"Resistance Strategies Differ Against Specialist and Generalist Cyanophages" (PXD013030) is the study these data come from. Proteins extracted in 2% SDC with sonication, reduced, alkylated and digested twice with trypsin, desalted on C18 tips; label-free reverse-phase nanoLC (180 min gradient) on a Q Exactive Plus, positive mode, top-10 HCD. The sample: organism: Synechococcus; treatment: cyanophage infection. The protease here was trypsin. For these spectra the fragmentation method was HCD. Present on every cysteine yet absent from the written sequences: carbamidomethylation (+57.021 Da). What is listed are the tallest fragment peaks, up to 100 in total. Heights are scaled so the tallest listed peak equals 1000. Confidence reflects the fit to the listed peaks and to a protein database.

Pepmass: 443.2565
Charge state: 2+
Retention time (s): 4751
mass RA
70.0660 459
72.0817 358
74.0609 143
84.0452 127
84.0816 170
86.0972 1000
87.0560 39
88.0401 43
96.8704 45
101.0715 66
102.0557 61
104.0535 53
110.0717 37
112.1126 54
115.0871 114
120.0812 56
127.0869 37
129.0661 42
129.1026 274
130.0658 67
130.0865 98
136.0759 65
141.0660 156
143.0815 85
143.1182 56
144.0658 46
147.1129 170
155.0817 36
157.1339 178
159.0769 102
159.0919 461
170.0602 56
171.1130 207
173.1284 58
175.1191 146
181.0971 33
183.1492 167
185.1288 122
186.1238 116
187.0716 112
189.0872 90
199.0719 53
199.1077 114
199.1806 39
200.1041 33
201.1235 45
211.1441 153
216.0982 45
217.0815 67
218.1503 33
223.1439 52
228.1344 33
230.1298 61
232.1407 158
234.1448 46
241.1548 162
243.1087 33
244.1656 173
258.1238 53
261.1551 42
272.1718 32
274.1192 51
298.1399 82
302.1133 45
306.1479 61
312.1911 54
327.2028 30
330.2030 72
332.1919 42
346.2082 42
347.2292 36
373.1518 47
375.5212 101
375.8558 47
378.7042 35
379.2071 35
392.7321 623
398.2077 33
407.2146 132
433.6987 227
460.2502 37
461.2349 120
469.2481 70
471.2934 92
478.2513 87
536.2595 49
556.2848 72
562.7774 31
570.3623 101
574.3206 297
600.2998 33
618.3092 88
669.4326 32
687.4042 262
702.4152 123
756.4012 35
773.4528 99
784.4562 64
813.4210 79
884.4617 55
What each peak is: imm P = 70.07, a1 = 74.06, imm Q-NH3 = 84.05, imm K-NH3 = 84.08, imm L/I = 86.10, imm D = 88.04, imm Q = 101.07, y1-H2O = 129.10, y1-NH3 = 130.09, y1 = 147.11, a2 = 171.11, b2-H2O = 181.10, b2 = 199.11, y2-NH3 = 201.12, y2 = 218.15, b3 = 312.19, y3 = 346.21, y7++ = 392.73, y4 = 461.23, y5 = 574.32, y6 = 687.40, y7 = 784.46
Candidate sequences:
- TPLLDQAK [0.99]
Mods: none
Elemental formula: C39H68N10O13
Intensity explained: 41%
Bond coverage: 7 of 7
Observed mass: 884.498 Da
Probable second peptide in the scan: ADWAAGSLSHGQK/3 at m/z 443.22, with b2 = 187.07, y3 = 332.19, b3 = 373.15, y4 = 469.25, y5 = 556.28, y7 = 756.40, y8 = 813.42, y9 = 884.46